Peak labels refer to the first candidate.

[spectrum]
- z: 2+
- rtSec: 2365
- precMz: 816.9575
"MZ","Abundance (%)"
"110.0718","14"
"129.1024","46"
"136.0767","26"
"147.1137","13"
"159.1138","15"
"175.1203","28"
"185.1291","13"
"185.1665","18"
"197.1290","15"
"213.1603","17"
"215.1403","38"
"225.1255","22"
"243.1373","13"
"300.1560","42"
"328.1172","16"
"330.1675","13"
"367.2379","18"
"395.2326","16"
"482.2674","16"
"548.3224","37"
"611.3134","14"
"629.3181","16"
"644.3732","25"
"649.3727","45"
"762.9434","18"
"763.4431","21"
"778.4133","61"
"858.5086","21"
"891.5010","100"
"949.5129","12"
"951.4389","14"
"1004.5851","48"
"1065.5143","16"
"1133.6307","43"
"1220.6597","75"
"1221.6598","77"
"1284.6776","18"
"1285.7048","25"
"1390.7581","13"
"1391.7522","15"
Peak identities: 175.12: y1, 548.32: y4, 649.37: y5, 778.41: y6, 891.50: y7, 1004.59: y8, 1133.63: y9, 1220.66: y10, 1390.76: y12, 243.14: b2, 300.16: b3, 629.32: b6, 225.13: b2-H2O, 395.23: b4-H2O, 482.27: b5-H2O, 611.31: b6-H2O, 215.14: a2, 330.17: internal-LSE, 136.08: immonium Y, 1221.66: y10 iso1, 1391.75: y12 iso1
Matches:
#1 ELGLSEIIETPYLR - highly likely
Mods: none
Elemental formula: C74H121N17O24
Calculated mass: 1631.8770 Da
Intensity explained: 68%
Bond coverage: 10 of 13
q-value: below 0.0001
Taxon: Acididesulfobacillus acetoxydans
Neutral mass: 1631.900 Da
Stretches of unproven order: E1-L2, P11-L13

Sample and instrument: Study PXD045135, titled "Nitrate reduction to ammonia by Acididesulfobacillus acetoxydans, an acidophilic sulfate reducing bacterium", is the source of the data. This sample is of Acididesulfobacillus acetoxydans origin. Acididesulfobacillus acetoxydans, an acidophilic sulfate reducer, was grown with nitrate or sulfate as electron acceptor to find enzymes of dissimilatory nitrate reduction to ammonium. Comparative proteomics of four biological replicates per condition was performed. Recorded for this sample: strain: DSM 29876; material: cells; medium: anoxic basal medium with glycerol and yeast extract; time: mid-exponential phase; treatment: nitrate as electron acceptor (20 mM nitrate). Digested with trypsin. Spectra from Orbitrap Exploris 480, fragmentation method HCD.